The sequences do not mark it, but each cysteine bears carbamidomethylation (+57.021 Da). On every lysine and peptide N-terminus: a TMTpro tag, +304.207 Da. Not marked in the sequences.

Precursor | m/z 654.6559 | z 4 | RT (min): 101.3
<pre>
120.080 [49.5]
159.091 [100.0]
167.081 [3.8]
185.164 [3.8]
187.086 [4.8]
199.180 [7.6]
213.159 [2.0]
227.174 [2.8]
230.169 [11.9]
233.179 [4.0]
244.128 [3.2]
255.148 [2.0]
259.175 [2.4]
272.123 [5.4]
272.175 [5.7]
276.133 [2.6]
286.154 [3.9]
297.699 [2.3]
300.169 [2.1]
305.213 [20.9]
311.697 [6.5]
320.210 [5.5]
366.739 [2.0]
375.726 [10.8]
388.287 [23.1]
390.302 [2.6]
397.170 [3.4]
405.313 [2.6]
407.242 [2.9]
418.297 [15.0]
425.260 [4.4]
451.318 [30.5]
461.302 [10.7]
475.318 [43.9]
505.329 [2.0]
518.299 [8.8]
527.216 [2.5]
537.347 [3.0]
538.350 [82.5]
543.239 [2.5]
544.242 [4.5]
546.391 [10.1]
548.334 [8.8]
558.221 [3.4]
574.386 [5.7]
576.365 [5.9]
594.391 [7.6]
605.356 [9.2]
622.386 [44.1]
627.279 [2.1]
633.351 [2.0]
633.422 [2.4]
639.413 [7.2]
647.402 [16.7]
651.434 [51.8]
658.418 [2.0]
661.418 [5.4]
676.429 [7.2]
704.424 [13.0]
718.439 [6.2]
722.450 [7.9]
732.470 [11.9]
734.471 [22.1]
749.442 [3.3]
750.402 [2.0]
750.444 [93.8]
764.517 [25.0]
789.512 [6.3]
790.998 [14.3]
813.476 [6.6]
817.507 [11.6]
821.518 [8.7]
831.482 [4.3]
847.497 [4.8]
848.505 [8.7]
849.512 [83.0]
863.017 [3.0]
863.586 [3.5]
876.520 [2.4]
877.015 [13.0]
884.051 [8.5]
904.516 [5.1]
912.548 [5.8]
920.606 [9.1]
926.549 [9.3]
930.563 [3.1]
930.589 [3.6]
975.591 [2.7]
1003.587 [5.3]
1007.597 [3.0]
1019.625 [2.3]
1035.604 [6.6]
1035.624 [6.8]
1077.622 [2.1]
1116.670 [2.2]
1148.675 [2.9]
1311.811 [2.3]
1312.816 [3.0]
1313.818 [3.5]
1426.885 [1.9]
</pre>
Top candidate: LGFQVWLKN(deam)GVILSK
Reliability: 0.99
Molecular formula: C106[13C]21H206N22[15N]6O29
Theoretical neutral mass: 2614.6032 Da
Mass error: -3.3 ppm
Share of listed intensity explained: 76%
Bonds covered: 13 of 14
Measured neutral mass: 2614.594 Da
Stretches of unproven order: W6-L7
Fragment matches:
120.080,imm F
159.091,imm W
185.164,VI-CO internal
199.180,IL-CO internal
213.159,VI internal
227.174,IL internal
272.123,N(deam)GV internal
272.175,WL-CO internal
276.133,FQ internal
286.154,VW internal
300.169,WL internal
305.213,intact tag
390.302,a(1)
418.297,b(1)
451.318,y(1)
475.318,b(2)
538.350,y(2)
546.391,LK internal
548.334,KN(deam) internal
594.391,a(3)
605.356,KN(deam)G internal
622.386,b(3)
633.422,y(3)-H2O
651.434,y(3)
661.418,LKN(deam) internal
704.424,KN(deam)GV internal
718.439,LKN(deam)G internal
722.450,a(4)
732.470,WLK internal
734.471,y(8)^2
750.444,b(4)
764.517,y(4)
790.998,b(8)^2
821.518,a(5)
847.497,WLKN(deam) internal
848.505,b(9)^2
849.512,b(5)
863.586,y(5)
877.015,b(10)^2
884.051,y(10)^2
920.606,y(6)
926.549,b(11)^2
1035.624,y(7)
1148.675,b(7)

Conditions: The biological source of the sample is Homo sapiens. Digest: trypsin. Spectra were recorded on Orbitrap Exploris 480 using HCD fragmentation.